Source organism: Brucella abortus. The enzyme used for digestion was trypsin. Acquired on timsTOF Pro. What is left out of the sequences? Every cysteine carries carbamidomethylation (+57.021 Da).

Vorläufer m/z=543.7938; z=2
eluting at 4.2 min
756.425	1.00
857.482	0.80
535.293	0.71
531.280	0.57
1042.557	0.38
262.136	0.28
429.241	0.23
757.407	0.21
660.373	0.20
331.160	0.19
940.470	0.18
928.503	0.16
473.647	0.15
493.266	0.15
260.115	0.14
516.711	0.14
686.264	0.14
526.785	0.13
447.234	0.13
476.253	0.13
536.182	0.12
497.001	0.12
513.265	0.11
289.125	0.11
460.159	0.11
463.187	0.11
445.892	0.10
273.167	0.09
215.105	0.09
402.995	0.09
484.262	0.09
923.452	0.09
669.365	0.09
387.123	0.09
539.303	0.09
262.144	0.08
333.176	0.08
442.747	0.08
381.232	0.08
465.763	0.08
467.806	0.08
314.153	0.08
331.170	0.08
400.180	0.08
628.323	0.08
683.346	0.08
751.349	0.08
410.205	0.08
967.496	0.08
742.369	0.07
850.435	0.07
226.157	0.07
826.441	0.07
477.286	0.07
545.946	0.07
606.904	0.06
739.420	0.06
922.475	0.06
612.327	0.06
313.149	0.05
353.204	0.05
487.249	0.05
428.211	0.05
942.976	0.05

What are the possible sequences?
TGATPKPTADK (confidence 99%)

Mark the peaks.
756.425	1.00 y7
857.482	0.80 y8
535.293	0.71 unknown
531.280	0.57 y5
1042.557	0.38 unknown
262.136	0.28 y2
429.241	0.23 y8++
757.407	0.21 unknown
660.373	0.20 unknown
331.160	0.19 b4
940.470	0.18 b10
928.503	0.16 y9
473.647	0.15 unknown
493.266	0.15 y10++
260.115	0.14 unknown
516.711	0.14 unknown
686.264	0.14 unknown
526.785	0.13 unknown
447.234	0.13 unknown
476.253	0.13 unknown
536.182	0.12 unknown
497.001	0.12 unknown
513.265	0.11 y5-H2O
289.125	0.11 unknown
460.159	0.11 unknown
463.187	0.11 unknown
445.892	0.10 unknown
273.167	0.09 unknown
215.105	0.09 unknown
402.995	0.09 unknown
484.262	0.09 y10-H2O++
923.452	0.09 b10-NH3
669.365	0.09 unknown
387.123	0.09 unknown
539.303	0.09 unknown
262.144	0.08 unknown
333.176	0.08 y3
442.747	0.08 unknown
381.232	0.08 unknown
465.763	0.08 unknown
467.806	0.08 unknown
314.153	0.08 unknown
331.170	0.08 unknown
400.180	0.08 unknown
628.323	0.08 unknown
683.346	0.08 unknown
751.349	0.08 unknown
410.205	0.08 b5-H2O
967.496	0.08 unknown
742.369	0.07 unknown
850.435	0.07 unknown
226.157	0.07 unknown
826.441	0.07 unknown
477.286	0.07 unknown
545.946	0.07 unknown
606.904	0.06 unknown
739.420	0.06 unknown
922.475	0.06 b10-H2O
612.327	0.06 unknown
313.149	0.05 b4-H2O
353.204	0.05 unknown
487.249	0.05 unknown
428.211	0.05 b5
942.976	0.05 unknown

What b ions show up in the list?
b4, b5 and b10.